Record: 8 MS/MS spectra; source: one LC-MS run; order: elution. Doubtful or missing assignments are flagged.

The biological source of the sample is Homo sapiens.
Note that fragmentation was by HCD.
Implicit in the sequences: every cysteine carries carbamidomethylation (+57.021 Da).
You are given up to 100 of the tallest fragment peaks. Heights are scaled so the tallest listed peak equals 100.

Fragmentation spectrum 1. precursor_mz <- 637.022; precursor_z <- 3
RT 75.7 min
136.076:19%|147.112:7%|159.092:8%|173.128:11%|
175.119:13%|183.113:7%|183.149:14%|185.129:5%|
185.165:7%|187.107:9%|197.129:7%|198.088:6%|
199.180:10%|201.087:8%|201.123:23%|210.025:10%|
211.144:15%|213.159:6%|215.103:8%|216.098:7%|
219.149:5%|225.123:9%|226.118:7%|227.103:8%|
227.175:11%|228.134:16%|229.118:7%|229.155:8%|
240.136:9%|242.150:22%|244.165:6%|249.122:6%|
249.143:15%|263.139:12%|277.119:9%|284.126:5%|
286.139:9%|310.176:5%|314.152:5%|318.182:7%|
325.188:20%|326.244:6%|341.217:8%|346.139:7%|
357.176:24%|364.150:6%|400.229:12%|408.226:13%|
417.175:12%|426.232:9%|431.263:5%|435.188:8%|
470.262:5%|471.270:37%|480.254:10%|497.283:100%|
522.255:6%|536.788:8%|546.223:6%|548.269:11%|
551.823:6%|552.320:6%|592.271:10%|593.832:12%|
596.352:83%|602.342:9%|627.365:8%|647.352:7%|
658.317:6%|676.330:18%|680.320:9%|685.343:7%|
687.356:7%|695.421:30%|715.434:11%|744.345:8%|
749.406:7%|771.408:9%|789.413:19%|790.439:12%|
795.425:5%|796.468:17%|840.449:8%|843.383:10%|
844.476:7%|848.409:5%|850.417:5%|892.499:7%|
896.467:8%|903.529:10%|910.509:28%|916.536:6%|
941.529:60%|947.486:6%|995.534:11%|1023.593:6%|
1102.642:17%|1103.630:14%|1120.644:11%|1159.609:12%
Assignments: 175.119 [y1], 225.123 [b2-NH3], 242.150 [b2], 249.143 [y4²⁺], 325.188 [int(PLN)], 346.139 [int(N[Deamidated]FT-H2O)], 357.176 [b3], 364.150 [int(N[Deamidated]FT)], 400.229 [y3], 426.232 [int(PLNT)], 435.188 [int(N[Deamidated]FTA)], 480.254 [y4-NH3], 497.283 [y4], 551.823 [y10-H2O²⁺], 552.320 [y10-H2O²⁺ iso1], 596.352 [y5], 658.317 [b6-H2O], 676.330 [b6], 695.421 [y6], 771.408 [b7-H2O], 789.413 [b7], 796.468 [y7], 892.499 [y8-H2O], 910.509 [y8], 1023.593 [y9], 1102.642 [y10-H2O], 1120.644 [y10]
Suggested sequence: IQN[Deamidated]FTALPLNTVVPPQR
Assignment confidence: firm, 99%
Molecular formula: C87H141N23O25; Calculated mass: 1908.0469 Da; Measured neutral mass: 1908.044 Da; Residues whose order the peaks leave open: I1-Q2, F4-A6, P15-Q16

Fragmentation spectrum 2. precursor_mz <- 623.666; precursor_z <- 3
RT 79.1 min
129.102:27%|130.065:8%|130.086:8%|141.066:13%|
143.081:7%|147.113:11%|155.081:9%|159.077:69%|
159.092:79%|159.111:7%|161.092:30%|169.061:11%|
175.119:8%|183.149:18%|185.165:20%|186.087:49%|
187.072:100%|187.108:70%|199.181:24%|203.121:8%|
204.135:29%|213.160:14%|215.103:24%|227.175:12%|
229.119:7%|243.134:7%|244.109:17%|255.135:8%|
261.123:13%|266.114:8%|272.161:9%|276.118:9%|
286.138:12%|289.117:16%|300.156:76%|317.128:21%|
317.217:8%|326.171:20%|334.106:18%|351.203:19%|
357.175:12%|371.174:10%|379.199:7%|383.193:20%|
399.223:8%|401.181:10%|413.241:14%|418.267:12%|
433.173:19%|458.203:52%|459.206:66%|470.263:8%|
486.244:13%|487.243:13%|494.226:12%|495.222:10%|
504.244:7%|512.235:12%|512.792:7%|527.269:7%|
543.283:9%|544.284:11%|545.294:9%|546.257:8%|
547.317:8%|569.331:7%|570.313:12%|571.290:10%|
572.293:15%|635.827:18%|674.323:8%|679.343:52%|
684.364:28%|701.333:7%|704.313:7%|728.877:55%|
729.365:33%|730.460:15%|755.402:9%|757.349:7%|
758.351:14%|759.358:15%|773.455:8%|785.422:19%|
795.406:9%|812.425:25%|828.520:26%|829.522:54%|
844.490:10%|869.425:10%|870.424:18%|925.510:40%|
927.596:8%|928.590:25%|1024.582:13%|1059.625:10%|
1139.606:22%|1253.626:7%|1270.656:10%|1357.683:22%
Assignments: 129.102 [y1-H2O], 130.086 [y1-NH3], 147.113 [y1], 159.077 [a2], 159.111 [y3²⁺], 169.061 [b2-H2O], 187.072 [b2], 187.108 [y2-NH3], 204.135 [y2], 272.161 [a3], 300.156 [b3], 317.217 [y3], 334.106 [int(SMD)], 413.241 [b4], 418.267 [y4], 433.173 [int(VSMD)], 512.792 [y9²⁺], 547.317 [y5], 570.313 [y10²⁺], 635.827 [y11²⁺], 679.343 [y12²⁺], 684.364 [y6], 728.877 [y13²⁺], 785.422 [y14²⁺], 795.406 [y7-NH3], 812.425 [y7], 925.510 [y8], 1024.582 [y9], 1139.606 [y10], 1253.626 [y11-NH3], 1270.656 [y11], 1357.683 [y12]
Suggested sequence: DALIVSMDVIQHETIGK
Assignment confidence: firm, 99%
Molecular formula: C81H137N21O27S; Calculated mass: 1867.9713 Da; Measured neutral mass: 1867.976 Da; Residues whose order the peaks leave open: D1-A2

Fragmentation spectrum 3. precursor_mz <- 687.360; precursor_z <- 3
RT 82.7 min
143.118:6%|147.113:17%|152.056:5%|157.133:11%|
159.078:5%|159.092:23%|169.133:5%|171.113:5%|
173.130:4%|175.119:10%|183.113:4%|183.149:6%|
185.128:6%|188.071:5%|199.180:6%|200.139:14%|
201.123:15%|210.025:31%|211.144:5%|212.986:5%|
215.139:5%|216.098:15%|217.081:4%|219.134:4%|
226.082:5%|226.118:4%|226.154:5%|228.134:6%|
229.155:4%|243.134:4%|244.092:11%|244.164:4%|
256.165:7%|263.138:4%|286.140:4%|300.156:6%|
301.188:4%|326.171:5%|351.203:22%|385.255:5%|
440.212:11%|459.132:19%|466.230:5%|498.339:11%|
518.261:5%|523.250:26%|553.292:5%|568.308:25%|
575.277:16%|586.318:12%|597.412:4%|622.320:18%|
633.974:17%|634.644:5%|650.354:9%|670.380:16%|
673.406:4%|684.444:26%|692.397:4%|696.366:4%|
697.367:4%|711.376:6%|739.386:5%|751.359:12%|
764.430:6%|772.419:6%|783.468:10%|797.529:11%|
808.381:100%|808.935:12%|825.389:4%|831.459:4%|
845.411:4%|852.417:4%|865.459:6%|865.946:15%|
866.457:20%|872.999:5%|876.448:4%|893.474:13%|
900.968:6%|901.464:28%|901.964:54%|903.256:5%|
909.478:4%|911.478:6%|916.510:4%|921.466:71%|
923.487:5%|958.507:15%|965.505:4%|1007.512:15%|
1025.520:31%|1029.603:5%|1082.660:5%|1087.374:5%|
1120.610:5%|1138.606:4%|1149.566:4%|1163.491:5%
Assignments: 147.113 [y1], 216.098 [a2], 226.082 [b2-H2O], 244.092 [b2], 286.140 [int(GEV)], 300.156 [int(LGE)], 326.171 [int(PVE)], 351.203 [y3], 440.212 [int(PVEN)], 466.230 [y4], 523.250 [y5], 568.308 [b5-H2O], 586.318 [b5], 622.320 [y6], 751.359 [y7], 764.430 [b7-H2O], 808.381 [y8], 893.474 [b8-H2O], 911.478 [b8], 921.466 [y9], 965.505 [y18²⁺], 1007.512 [b9-H2O], 1025.520 [b9], 1120.610 [b10-H2O], 1138.606 [b10]
Suggested sequence: ENTKIPVENILGEVGDGFK at M+1
Assignment confidence: good, 90%
Molecular formula: C91H147N23O31; Calculated mass: 2058.0633 Da; Measured neutral mass: 2059.058 Da (M+1 peak); Residues whose order the peaks leave open: T3-I5, P6-E8, G17-F18

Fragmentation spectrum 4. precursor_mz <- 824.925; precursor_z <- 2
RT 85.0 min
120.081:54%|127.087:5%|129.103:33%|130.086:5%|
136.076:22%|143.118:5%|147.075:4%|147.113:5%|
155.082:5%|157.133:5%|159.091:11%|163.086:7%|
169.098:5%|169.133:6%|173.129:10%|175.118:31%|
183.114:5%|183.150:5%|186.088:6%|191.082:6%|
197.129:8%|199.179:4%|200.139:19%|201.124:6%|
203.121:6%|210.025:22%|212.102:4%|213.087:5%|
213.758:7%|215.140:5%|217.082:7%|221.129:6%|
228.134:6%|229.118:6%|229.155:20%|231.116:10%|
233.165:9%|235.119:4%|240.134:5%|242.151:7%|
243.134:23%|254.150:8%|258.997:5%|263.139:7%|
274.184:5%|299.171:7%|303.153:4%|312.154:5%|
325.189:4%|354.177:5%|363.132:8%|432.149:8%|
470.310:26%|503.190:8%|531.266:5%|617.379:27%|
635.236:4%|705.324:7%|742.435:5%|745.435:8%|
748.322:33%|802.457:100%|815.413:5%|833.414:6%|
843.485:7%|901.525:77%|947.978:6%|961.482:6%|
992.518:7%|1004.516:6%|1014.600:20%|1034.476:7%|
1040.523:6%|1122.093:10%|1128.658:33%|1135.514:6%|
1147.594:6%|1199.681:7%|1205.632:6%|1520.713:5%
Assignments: 120.081 [imm. F], 163.086 [a1], 169.133 [int(PV-CO)], 175.118 [y1], 186.088 [int(AN)], 191.082 [b1], 197.129 [int(PV)], 200.139 [int(NL-CO)], 228.134 [int(NL)], 274.184 [y2], 299.171 [int(ANL)], 363.132 [b3], 432.149 [b4-H2O], 470.310 [y4], 503.190 [b5-H2O], 617.379 [y5], 635.236 [b6], 745.435 [y6], 748.322 [b7], 802.457 [y7], 901.525 [y8], 1014.600 [y9], 1128.658 [y10], 1199.681 [y11]
Suggested sequence: [Carbamyl]-FDGSANLVGQFPVVR
Assignment confidence: firm, 99%
Molecular formula: C74H113N21O22; Calculated mass: 1647.8369 Da; Measured neutral mass: 1647.835 Da; Residues whose order the peaks leave open: D2-G3, P12-V13

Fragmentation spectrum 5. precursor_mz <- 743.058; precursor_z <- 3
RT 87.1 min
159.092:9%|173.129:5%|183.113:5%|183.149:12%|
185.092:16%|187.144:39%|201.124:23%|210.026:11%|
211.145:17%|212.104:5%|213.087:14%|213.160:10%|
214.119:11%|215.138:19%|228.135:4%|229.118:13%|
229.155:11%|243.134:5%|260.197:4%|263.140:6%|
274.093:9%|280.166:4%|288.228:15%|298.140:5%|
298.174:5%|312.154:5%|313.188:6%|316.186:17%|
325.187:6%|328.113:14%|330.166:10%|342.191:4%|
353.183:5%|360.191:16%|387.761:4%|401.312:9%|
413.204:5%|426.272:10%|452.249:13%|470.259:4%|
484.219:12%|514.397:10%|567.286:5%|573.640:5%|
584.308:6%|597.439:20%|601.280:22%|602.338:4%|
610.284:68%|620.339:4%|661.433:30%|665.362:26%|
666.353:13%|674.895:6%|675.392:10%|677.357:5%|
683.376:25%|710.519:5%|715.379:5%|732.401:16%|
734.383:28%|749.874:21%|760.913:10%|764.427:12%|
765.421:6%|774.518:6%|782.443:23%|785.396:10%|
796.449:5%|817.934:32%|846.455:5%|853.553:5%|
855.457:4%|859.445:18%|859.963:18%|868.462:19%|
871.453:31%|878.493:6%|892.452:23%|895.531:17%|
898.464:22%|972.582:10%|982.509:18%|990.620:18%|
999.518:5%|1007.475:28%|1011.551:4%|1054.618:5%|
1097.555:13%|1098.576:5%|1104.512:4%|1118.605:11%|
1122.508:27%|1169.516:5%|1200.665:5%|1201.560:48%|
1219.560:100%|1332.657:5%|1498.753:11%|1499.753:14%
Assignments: 159.092 [imm. W], 260.197 [y2], 313.188 [int(VNV)], 328.113 [int(PDN[Deamidated])], 353.183 [b4-H2O], 426.272 [int(LVNV)], 452.249 [b5-H2O], 470.259 [b5], 584.308 [b6], 601.280 [y12-H2O²⁺], 602.338 [y5-H2O], 610.284 [y12²⁺], 620.339 [y5], 665.362 [b7-H2O], 666.353 [b7-NH3], 677.357 [y6], 683.376 [b7], 734.383 [y7], 764.427 [b8-H2O], 765.421 [b8-NH3], 782.443 [b8], 878.493 [b9-NH3], 892.452 [y9], 895.531 [b9], 1007.475 [y10], 1122.508 [y11], 1201.560 [y12-H2O], 1219.560 [y12], 1332.657 [y13]
Suggested sequence: EAGLVNVVLIPDN[Deamidated]GTGGSWSLK
Assignment confidence: firm, 99%
Molecular formula: C99H159N25O33; Calculated mass: 2226.1532 Da; Measured neutral mass: 2226.152 Da; Residues whose order the peaks leave open: E1-V5, G14-T15, S18-S20, L21-K22

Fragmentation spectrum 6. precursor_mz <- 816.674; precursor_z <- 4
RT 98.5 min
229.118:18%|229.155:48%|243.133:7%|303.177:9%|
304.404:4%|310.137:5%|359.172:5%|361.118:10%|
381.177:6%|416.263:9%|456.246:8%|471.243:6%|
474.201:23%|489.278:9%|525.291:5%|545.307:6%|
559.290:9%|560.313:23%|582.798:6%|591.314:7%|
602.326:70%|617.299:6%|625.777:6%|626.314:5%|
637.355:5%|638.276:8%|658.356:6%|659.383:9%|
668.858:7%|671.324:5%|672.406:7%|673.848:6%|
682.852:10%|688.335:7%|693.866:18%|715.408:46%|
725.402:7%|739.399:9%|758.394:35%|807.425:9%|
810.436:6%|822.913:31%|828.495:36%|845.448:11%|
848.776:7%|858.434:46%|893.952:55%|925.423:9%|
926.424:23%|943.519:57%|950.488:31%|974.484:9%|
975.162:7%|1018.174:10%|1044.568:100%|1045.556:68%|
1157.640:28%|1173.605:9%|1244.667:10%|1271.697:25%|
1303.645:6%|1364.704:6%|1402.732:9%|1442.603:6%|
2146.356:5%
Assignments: 303.177 [y2], 359.172 [int(MNL)], 361.118 [int(DMN)], 416.263 [y3], 474.201 [int(IDMN)], 545.307 [y4], 602.326 [y5], 626.314 [b11-H2O²⁺], 715.408 [y6], 828.495 [y7], 943.519 [y8], 1044.568 [y9], 1157.640 [y10], 1271.697 [y11], 1402.732 [y12]
Suggested sequence: HPFASSRFLQ[Deamidated]PVHKIDMNLTDLLGELQR
Assignment confidence: tentative, 50%
Runners-up: HPFASSRFLQPVHKIDMNLTDLLGELQR at M+1 - tentative, 40%
Measured neutral mass: 3262.667 Da

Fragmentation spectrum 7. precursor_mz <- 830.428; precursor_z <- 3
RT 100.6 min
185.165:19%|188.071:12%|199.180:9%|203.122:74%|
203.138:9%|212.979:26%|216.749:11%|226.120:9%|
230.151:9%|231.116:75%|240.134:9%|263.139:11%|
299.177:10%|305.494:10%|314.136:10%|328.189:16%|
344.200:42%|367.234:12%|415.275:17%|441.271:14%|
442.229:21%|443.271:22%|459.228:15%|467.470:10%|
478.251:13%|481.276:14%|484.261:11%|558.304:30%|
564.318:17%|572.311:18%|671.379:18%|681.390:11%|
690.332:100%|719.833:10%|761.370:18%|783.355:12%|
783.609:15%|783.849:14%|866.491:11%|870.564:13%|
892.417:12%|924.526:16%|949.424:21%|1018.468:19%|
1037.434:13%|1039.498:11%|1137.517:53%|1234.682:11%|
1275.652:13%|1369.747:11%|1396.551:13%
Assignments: 203.122 [a2], 230.151 [int(TK)], 231.116 [b2], 314.136 [int(PDT)], 328.189 [int(LVD)], 344.200 [b3], 367.234 [int(LPGV)], 415.275 [a4], 441.271 [int(LVDL)], 442.229 [int(PDTK)], 443.271 [b4], 478.251 [y4], 481.276 [int(PGVIN)], 558.304 [b5], 671.379 [b6], 690.332 [y6], 761.370 [y7], 892.417 [y8], 924.526 [b9], 949.424 [y9], 1018.468 [y10-H2O], 1137.517 [y11], 1234.682 [b12-H2O]
Suggested sequence: MVLVDLPGVINTVTSGMAPDTKET at M+1
Assignment confidence: good, 90%
Molecular formula: C107H182N26O37S2; Calculated mass: 2487.2601 Da; Measured neutral mass: 2488.262 Da (M+1 peak); Residues whose order the peaks leave open: M1-V2, P7-V9, I10-V13, T14-S15, P19-D20, T21-T24

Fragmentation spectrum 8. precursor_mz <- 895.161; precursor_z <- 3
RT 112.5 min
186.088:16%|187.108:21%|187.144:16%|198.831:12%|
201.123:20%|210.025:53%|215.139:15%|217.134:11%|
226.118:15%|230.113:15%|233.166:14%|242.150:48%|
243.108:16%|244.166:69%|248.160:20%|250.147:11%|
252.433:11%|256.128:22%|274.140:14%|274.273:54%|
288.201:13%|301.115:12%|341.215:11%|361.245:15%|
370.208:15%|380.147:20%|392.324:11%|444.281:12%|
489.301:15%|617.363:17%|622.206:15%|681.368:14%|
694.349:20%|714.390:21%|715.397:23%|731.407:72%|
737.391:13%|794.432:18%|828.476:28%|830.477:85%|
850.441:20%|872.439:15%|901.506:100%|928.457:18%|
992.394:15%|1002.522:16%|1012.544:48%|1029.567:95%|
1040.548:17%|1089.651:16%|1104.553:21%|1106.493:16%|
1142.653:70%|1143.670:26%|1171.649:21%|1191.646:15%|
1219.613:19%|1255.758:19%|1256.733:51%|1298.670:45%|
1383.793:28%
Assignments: 187.108 [b2], 187.144 [int(LT-CO)], 201.123 [int(SL)], 215.139 [int(LT)], 230.113 [int(QT)], 242.150 [int(QL)], 243.108 [int(NQ)], 248.160 [y2], 256.128 [b3-H2O], 274.140 [b3], 361.245 [y3], 370.208 [int(QLQ)], 489.301 [y4], 617.363 [y5], 731.407 [y6], 830.477 [y7], 901.506 [y8], 1012.544 [y9-NH3], 1029.567 [y9], 1040.548 [b10-H2O], 1142.653 [y10], 1383.793 [y12]
Suggested sequence: SVSLNQTVTQLQQLLQAVNQQLTK at M+1
Assignment confidence: tentative, 45%
Runners-up: SVSLNQTVTQLQ[Deamidated]QLLQAVNQQLTK - speculative, 20%; SVSLN[Deamidated]QTVTQLQQLLQAVNQQLTK - speculative, 10%; SVSLNQTVTQ[Deamidated]LQQLLQAVNQQLTK - speculative, 5%
Measured neutral mass: 2682.461 Da (M+1 peak)